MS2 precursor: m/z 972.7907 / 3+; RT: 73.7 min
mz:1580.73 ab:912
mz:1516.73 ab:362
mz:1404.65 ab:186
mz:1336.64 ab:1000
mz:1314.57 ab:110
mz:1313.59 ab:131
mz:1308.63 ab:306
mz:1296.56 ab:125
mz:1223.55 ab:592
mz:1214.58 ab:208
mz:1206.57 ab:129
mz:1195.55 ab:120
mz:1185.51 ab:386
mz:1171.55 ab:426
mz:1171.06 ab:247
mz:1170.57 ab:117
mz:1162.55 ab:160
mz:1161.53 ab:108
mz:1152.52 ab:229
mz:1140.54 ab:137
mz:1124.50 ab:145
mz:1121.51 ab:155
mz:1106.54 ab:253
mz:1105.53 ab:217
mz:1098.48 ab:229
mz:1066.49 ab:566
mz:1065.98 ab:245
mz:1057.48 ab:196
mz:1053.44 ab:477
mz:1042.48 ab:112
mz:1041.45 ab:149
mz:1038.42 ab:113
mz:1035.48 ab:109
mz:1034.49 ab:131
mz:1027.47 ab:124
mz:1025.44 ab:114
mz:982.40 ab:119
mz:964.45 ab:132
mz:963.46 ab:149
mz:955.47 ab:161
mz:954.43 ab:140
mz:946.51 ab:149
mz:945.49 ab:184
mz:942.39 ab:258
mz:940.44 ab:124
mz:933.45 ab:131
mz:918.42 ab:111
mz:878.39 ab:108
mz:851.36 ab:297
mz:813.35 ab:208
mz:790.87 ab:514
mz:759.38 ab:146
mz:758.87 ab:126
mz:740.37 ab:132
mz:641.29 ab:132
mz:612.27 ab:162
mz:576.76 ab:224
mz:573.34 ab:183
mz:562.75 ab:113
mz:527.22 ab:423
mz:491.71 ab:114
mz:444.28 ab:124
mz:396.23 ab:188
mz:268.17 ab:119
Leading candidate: GRGGSTGYDMAVALPGLQSGVEGDAEM[+15.9949]FK
Estimated confidence: 0.90
Chemical formula: C123H194N34O44S2; Theoretical neutral mass: 2915.3430 Da; Mass error: +2.5 ppm; Explained intensity: 55%; Bond coverage: 12 of 28; Organism: Ectocarpus siliculosus; Residues the ladder does not order: G1-D9, P15-Q18, G23-D24, A25-K29
Matched peaks: 268.17 LPG internal, 396.23 PGLQ internal, 491.71 b10++, 527.22 b11++, 576.76 b12++, 612.27 b13++, 641.29 y5, 790.87 y15++, 813.35 y7, 851.36 b9, 878.39 y8-CH4SO, 942.39 y8, 982.40 b10, 1025.44 a11, 1041.45 y9, 1053.44 b11, 1098.48 y10, 1121.51 y11-CH4SO, 1152.52 b12, 1185.51 y11, 1195.55 a13, 1223.55 b13, 1308.63 a14, 1336.64 b14, 1516.73 y15-CH4SO, 1580.73 y15

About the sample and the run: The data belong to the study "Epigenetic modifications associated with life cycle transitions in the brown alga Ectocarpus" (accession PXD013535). This one is from Ectocarpus siliculosus. The sample: strain: Ec32; material: histones from isolated nuclei; extract: acid-extracted histones, SDS-PAGE gel band, protease digest. The protease used was trypsin. How were the spectra acquired? On Q Exactive HF-X, using HCD.